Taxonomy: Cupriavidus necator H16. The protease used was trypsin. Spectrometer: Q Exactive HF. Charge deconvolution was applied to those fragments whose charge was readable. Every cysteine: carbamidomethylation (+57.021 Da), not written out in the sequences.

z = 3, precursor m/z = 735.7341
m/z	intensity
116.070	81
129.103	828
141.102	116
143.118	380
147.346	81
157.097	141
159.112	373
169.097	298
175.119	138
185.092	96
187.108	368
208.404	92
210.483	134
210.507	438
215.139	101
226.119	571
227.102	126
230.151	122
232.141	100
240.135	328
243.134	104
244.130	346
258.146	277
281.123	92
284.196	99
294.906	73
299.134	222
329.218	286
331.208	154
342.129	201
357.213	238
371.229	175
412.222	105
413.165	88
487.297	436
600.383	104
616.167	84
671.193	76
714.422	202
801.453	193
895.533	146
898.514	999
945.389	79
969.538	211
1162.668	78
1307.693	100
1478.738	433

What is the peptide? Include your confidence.
VSGIIEKPAPEDAPSNLGVVGR
Probability: 0.99

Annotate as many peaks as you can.
- y1, 175.119
- y2, 232.141
- y3, 331.208
- y5, 487.297
- y6, 600.383
- y7, 714.422
- y8, 801.453
- y9, 898.514
- y10, 969.538
- y15, 1478.738
- b2, 187.108
- b3, 244.130
- b4, 357.213
- b9, 895.533
- b13, 1307.693
- b2-H2O, 169.097
- b3-H2O, 226.119
- a2, 159.112
- a4, 329.218
- int. GV-CO, 129.103
- int. GV, 157.097
- int. PS, 185.092
- int. IE-CO, 215.139
- int. PE, 227.102
- int. EK-CO, 230.151
- int. EK-H2O, 240.135
- int. IE, 243.134
- int. EK, 258.146
- int. PSN-H2O, 281.123
- int. GII, 284.196
- int. PSN, 299.134
- int. PED, 342.129
- int. IEK, 371.229
- int. PSNL, 412.222
- int. APED, 413.165

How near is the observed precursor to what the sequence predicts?
Using the theoretical m/z of 735.7340, one obtains an error of +0.2 ppm.